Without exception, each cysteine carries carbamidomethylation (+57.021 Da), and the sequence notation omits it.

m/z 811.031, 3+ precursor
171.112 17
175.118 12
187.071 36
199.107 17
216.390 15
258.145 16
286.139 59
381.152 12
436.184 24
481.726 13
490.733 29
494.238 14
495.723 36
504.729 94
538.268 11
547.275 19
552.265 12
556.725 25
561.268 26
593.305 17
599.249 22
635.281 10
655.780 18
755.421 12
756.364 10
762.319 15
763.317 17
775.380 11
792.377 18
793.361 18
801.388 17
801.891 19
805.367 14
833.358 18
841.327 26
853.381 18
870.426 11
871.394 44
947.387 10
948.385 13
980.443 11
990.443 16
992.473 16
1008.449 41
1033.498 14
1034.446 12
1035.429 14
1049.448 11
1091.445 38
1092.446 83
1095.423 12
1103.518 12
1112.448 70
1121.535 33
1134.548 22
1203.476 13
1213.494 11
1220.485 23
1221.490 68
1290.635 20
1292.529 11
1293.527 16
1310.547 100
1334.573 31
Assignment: EGGHIVYDHLPTPSSPHESENE
Reliability: 0.99
Other contenders: none close
Modifications: none
Monoisotopic mass: 2430.0724 Da
Explained intensity: 54%
Bonds covered: 11 of 21
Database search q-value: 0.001
From protein: Arginase-2, mitochondrial (Arg2, O08691)
Residues: 328-349
Protein's organism: Mus musculus
Precursor neutral mass: 2430.071 Da
Fragment assignments: {"171.112": "int PT-CO", "187.071": "b2", "199.107": "int PT", "286.139": "int TPS", "381.152": "b4", "494.238": "b5", "495.723": "b9-H2O^2", "504.729": "b9^2", "552.265": "b10-H2O^2", "556.725": "y10^2", "561.268": "b10^2", "593.305": "b6", "635.281": "int PSSPHE", "655.780": "y12^2", "756.364": "b7", "805.367": "precursor-NH3^3", "841.327": "y7", "853.381": "b8-H2O", "871.394": "b8", "990.443": "b9-H2O", "1008.449": "b9", "1095.423": "y10-NH3", "1103.518": "b10-H2O", "1112.448": "y10", "1121.535": "b10", "1213.494": "y11", "1292.529": "y12-H2O", "1293.527": "y12-NH3", "1310.547": "y12"}

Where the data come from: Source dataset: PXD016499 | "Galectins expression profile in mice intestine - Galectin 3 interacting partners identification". Sample from Mus musculus. Sample details: strain: C57BL/6; material: jejunum enterocytes. Protease used: trypsin. Fragmentation method: HCD.